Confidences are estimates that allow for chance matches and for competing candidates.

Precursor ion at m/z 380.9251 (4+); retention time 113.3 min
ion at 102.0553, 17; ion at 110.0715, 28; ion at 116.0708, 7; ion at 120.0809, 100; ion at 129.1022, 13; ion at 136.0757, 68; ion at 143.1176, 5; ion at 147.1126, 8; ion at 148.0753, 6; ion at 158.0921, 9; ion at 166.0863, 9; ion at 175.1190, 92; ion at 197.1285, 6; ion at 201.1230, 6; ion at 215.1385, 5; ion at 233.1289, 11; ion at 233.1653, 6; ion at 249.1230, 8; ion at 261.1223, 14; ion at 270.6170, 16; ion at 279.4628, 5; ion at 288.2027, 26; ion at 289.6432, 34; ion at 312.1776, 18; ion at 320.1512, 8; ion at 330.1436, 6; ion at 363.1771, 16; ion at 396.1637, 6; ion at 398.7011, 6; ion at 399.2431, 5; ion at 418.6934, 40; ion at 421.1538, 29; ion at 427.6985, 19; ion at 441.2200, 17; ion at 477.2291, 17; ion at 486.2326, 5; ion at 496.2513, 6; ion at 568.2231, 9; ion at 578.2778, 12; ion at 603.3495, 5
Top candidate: PYC(+57.02)FVEFHEHR [near certain]
PTMs: carbamidomethylation on C3
Formula: C70H93N19O18S
Calculated monoisotopic mass: 1519.6667 Da
Precursor error: +3.0 ppm
Intensity explained: 76%
Cleavages seen: 9 of 10
Species: Homo sapiens
Measured neutral mass: 1519.671 Da
Stretches of unproven order: P1-Y2
Assignments:
ion at 102.0553, 17 "immonium E"; ion at 110.0715, 28 "immonium H"; ion at 116.0708, 7 "?"; ion at 120.0809, 100 "immonium F"; ion at 129.1022, 13 "?"; ion at 136.0757, 68 "immonium Y"; ion at 143.1176, 5 "?"; ion at 147.1126, 8 "?"; ion at 148.0753, 6 "?"; ion at 158.0921, 9 "y1-NH3"; ion at 166.0863, 9 "?"; ion at 175.1190, 92 "y1"; ion at 197.1285, 6 "?"; ion at 201.1230, 6 "?"; ion at 215.1385, 5 "?"; ion at 233.1289, 11 "a2"; ion at 233.1653, 6 "?"; ion at 249.1230, 8 "?"; ion at 261.1223, 14 "b2"; ion at 270.6170, 16 "?"; ion at 279.4628, 5 "?"; ion at 288.2027, 26 "?"; ion at 289.6432, 34 "y4++"; ion at 312.1776, 18 "y2"; ion at 320.1512, 8 "?"; ion at 330.1436, 6 "?"; ion at 363.1771, 16 "y5++"; ion at 396.1637, 6 "?"; ion at 398.7011, 6 "?"; ion at 399.2431, 5 "?"; ion at 418.6934, 40 "y6-H2O++"; ion at 421.1538, 29 "b3"; ion at 427.6985, 19 "y6++"; ion at 441.2200, 17 "y3"; ion at 477.2291, 17 "y7++"; ion at 486.2326, 5 "?"; ion at 496.2513, 6 "?"; ion at 568.2231, 9 "b4"; ion at 578.2778, 12 "y4"; ion at 603.3495, 5 "?"

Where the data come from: Sample origin: Homo sapiens. Recorded for this sample: material: prostate tissue (FFPE); method: Super-SILAC spike-in, Q Exactive; extract: whole cell protein extract, FASP, SAX fractionated. Fragmented by HCD.